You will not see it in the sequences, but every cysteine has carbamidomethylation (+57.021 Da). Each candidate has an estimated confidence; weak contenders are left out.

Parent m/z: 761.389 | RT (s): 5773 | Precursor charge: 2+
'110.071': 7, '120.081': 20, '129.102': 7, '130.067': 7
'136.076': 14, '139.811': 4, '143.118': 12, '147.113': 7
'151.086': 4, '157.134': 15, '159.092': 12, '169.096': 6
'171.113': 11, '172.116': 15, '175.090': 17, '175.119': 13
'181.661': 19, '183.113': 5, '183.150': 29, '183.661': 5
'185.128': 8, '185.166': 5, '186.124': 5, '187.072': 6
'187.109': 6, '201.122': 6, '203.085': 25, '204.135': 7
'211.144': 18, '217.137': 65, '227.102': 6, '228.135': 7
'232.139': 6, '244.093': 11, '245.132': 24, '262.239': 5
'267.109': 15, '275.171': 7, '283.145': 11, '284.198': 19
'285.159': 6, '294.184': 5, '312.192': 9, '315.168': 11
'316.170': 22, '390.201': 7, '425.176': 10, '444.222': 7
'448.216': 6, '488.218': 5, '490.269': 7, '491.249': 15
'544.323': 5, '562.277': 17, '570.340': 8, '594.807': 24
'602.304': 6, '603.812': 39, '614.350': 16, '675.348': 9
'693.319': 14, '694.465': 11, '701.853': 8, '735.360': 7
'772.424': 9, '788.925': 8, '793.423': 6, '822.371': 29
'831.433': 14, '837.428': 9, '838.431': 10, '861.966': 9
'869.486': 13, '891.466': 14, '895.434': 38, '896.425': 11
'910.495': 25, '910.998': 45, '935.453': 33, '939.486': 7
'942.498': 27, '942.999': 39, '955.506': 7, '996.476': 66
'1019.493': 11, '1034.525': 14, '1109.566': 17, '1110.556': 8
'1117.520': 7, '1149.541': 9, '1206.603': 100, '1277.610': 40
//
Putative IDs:
- MALPLTGYLNSEGR 0.99
Calculated monoisotopic mass: 1520.7657 Da
Backbone bonds with an ion: 9 of 13
Protein's organism: Mycobacterium tuberculosis
Neutral mass: 1520.763 Da
Order not fixed by the main ion series: M1-A2, G7-Y8, L9-N10, S11-E12
Labelled peaks: 136.076 [Y immonium], 175.090 [a2], 175.119 [y1], 203.085 [b2], 232.139 [y2], 294.184 [internal PLT-H2O], 312.192 [internal PLT], 315.168 [internal LNS], 316.170 [b3], 448.216 [y4], 594.807 [y11-H2O++], 603.812 [y11++], 675.348 [y6], 895.434 [y8], 996.476 [y9], 1109.566 [y10], 1206.603 [y11]
Probably co-isolated: MLAGDVIEMATGEGK, 2+, precursor 761.37. Ions: 147.113 [y1], 204.135 [y2], 245.132 [b2], 390.201 [y4], 488.218 [b5], 491.249 [y5], 822.371 [y8], 935.453 [y9], 1034.525 [y10], 1277.610 [y13]

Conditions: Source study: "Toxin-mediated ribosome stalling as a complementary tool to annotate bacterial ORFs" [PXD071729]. The biological source of the sample is Mycobacterium tuberculosis H37Rv. The study uses induction of the ribosome-stalling toxin VapC4 in Mycobacterium tuberculosis to find newly synthesized proteins and help annotate open reading frames. A vapC4 expression plasmid was induced (or not) with anhydrotetracycline in a parental strain and a vapBC4 deletion strain, and nascent proteins were labelled and enriched. Cultures induced with anhydrotetracycline 36 h, labelled with azidohomoalanine 12 h; newly synthesized proteins captured on alkyne click-chemistry resin, on-column trypsin digestion; label-free LC-MS/MS on Orbitrap Eclipse. Proteins were subjected to digestion with trypsin. Spectrometer: Orbitrap Eclipse.